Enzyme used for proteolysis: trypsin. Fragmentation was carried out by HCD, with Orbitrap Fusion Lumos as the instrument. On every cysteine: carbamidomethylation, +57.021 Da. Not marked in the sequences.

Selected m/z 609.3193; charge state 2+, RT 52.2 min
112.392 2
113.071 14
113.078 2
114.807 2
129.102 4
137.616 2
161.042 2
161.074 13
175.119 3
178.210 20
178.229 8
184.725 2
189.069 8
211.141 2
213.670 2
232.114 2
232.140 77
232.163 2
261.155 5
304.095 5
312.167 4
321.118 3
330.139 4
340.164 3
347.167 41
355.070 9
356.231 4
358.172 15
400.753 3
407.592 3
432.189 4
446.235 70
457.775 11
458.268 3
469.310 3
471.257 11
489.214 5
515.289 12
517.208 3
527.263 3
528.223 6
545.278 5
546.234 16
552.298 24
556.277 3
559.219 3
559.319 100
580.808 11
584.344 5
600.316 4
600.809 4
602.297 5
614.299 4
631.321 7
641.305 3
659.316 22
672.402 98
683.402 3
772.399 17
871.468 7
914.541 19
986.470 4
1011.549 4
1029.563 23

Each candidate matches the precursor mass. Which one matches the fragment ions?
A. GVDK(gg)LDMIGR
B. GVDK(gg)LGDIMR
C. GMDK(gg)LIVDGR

Final answer: C, GMDK(gg)LIVDGR.

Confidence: 0.99
Fragment annotation:
y1: 175.119
y2: 232.140
y3: 347.167
y4: 446.235
y5: 559.319
y6: 672.402
y7: 914.541
y7++: 457.775
y8: 1029.563
y8++: 515.289
y9++: 580.808
b2: 189.069
b3: 304.095
b4: 546.234
b5: 659.316
b6: 772.399
b7: 871.468
y3-NH3: 330.139
y8-H2O: 1011.549
b4-H2O: 528.223
b5-H2O: 641.305
a2: 161.074
a5: 631.321
precursor-H2O++: 600.316
precursor-NH3++: 600.809
K(gg)L internal: 356.231
DK(gg) internal: 358.172
K(gg)LI internal: 469.310
DK(gg)L internal: 471.257
MDK(gg) internal: 489.214
MDK(gg)L internal: 602.297